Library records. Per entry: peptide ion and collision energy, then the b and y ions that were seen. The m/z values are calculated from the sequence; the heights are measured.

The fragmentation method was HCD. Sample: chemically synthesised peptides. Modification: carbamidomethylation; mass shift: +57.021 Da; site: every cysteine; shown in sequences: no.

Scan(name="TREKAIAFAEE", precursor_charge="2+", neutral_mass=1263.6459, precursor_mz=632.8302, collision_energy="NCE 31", mz=[148.060,258.156,277.103,293.669,348.140,350.211,385.730,387.199,459.264,494.782,495.209,515.294,559.304,566.246,582.306,586.331,679.330,699.415,750.367,770.452,878.462,917.520,988.557,1007.504,1117.600], I=[49.0,9.0,55.6,1.4,49.8,6.0,20.7,6.8,48.1,52.5,23.9,20.5,100.0,12.6,1.3,29.7,3.8,69.9,1.6,80.3,1.4,68.0,63.6,1.7,15.0], ann=["y1","b2","y2","b5²⁺","y3","b6²⁺","b7²⁺","b3","b8²⁺","b9²⁺","y4","b4","b10²⁺","y5","y10²⁺","b5","y6","b6","y7","b7","y8","b8","b9","y9","b10"])

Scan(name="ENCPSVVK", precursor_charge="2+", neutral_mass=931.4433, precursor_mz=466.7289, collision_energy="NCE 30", mz=[147.113,244.093,246.181,345.186,345.250,404.123,432.282,529.334,689.365,803.408], I=[49.1,8.8,37.8,11.0,10.5,2.7,22.3,100.0,29.9,3.5], ann=["y1","b2","y2","y6²⁺","y3","b3","y4","y5","y6","y7"])

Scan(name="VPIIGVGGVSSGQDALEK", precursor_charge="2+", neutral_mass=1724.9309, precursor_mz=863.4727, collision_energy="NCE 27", mz=[147.113,197.128,276.155,310.213,389.239,423.297,460.277,480.318,575.304,579.386,623.817,636.408,652.328,693.429,703.362,708.870,760.384,765.412,792.498,813.938,847.416,879.530,934.448,966.562,1023.583,1033.516,1090.537,1147.559,1151.642,1246.627,1266.669,1303.649,1337.706,1416.733,1450.790,1529.817,1579.833], I=[6.8,27.6,9.9,47.1,7.0,34.6,11.3,41.9,5.7,40.8,1.9,11.5,2.9,9.9,3.2,27.9,10.9,4.3,19.0,57.0,13.7,4.4,43.8,1.6,1.4,10.6,31.9,100.0,1.8,22.1,4.4,85.9,4.2,30.6,3.8,11.2,3.1], ann=["y1","b2","y2","b3","y3","b4","y4","b5","y5","b6","y13²⁺","b7","y14²⁺","b8","y6","y15²⁺","y7","y16²⁺","b9","y17²⁺","y8","b10","y9","b11","b12","y10","y11","y12","b13","y13","b14","y14","b15","y15","b16","y16","b17"])

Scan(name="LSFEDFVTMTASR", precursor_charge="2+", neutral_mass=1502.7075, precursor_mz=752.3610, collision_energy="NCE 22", mz=[175.119,201.123,262.151,333.188,434.236,477.234,565.276,592.261,652.303,666.324,739.330,765.392,838.398,912.461,939.446,1027.488,1156.530], I=[15.0,18.2,15.6,19.6,25.6,16.8,29.4,18.1,42.1,100.0,15.9,57.5,29.4,41.7,10.3,49.5,29.7], ann=["y1","b2","y2","y3","y4","b4","y5","b5","y11²⁺","y6","b6","y7","b7","y8","b8","y9","y10"])

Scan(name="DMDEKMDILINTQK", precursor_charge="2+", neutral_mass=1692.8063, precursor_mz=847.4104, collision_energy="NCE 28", mz=[147.113,247.075,275.171,362.102,376.219,490.262,491.144,546.241,602.342,603.346,619.239,659.805,666.863,710.328,716.430,724.377,750.280,774.358,789.897,829.514,865.307,944.541,978.391,1075.582,1091.475,1203.677,1204.559,1318.602,1332.719,1419.649,1447.746,1547.708], I=[17.4,21.9,17.2,39.6,30.7,80.6,31.7,3.5,39.1,47.2,13.1,3.0,43.4,4.9,56.1,41.5,30.5,1.8,49.3,32.5,38.4,66.2,34.6,100.0,38.1,28.3,30.8,6.2,8.4,7.6,8.3,4.2], ann=["y1","b2","y2","b3","y3","y4","b4","b9²⁺","y10²⁺","y5","b5","b11²⁺","y11²⁺","b12²⁺","y6","y12²⁺","b6","b13²⁺","y13²⁺","y7","b7","y8","b8","y9","b9","y10","b10","b11","y11","b12","y12","b13"])

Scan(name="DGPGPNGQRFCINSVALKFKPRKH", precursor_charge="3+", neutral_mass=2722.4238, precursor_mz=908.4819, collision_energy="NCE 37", mz=[156.077,270.108,327.130,470.796,537.326,593.757,665.421,750.836,812.489,879.407,940.584,1053.668,1093.610,1124.705,1199.158,1227.669], I=[84.8,7.9,10.1,16.1,60.3,7.8,30.6,9.4,100.0,7.4,53.5,27.7,10.4,40.7,10.8,8.8], ann=["y1","b3","b4","y7²⁺","y4","b11²⁺","y5","b14²⁺","y6","b9","y7","y8","y18²⁺","y9","y20²⁺","y21²⁺"])